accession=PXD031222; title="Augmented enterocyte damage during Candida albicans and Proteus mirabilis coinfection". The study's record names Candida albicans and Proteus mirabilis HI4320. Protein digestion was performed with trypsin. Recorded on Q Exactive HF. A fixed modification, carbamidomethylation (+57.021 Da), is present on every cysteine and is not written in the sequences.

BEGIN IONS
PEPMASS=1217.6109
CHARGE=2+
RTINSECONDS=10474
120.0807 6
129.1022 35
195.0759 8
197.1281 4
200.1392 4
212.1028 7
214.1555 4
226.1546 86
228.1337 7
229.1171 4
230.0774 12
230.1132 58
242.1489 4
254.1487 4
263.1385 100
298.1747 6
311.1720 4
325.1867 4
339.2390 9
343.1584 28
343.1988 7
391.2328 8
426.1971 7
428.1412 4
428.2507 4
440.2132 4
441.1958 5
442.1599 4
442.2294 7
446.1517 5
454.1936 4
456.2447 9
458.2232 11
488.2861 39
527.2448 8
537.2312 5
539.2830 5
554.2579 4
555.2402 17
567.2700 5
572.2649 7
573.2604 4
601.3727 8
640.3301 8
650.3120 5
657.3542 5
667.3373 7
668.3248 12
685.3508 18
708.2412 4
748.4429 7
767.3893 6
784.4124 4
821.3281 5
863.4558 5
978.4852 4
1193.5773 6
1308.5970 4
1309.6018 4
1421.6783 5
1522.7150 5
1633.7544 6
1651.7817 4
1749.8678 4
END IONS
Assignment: TQIDNLVQTLDSGADDFLPKPF
P(correct): 99%
PTMs: none; Calculated monoisotopic mass: 2433.2064 Da; Precursor error: +0.4 ppm; Intensity explained: 80%; Bonds covered: 17 of 21; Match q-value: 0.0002; Neutral mass: 2433.207 Da
Matched peaks:
263.1385 → y(2)
391.2328 → y(3)
488.2861 → y(4)
601.3727 → y(5)
748.4429 → y(6)
863.4558 → y(7)
978.4852 → y(8)
1193.5773 → y(11)
1308.5970 → y(12)
1421.6783 → y(13)
1522.7150 → y(14)
1749.8678 → y(16)
230.1132 → b(2)
343.1988 → b(3)
458.2232 → b(4)
572.2649 → b(5)
685.3508 → b(6)
784.4124 → b(7)
1633.7544 → y(15)-NH3
212.1028 → b(2)-H2O
325.1867 → b(3)-H2O
440.2132 → b(4)-H2O
441.1958 → b(4)-NH3
554.2579 → b(5)-H2O
555.2402 → b(5)-NH3
667.3373 → b(6)-H2O
668.3248 → b(6)-NH3
767.3893 → b(7)-NH3
657.3542 → a(6)
200.1392 → internal NL-CO
214.1555 → internal QI-CO
226.1546 → internal PK
228.1337 → internal NL
229.1171 → internal ID
230.0774 → internal DN
242.1489 → internal QI
339.2390 → internal LPK
343.1584 → internal IDN
442.2294 → internal DNLV
456.2447 → internal IDNL
120.0807 → immonium F
1309.6018 → y(12) 13C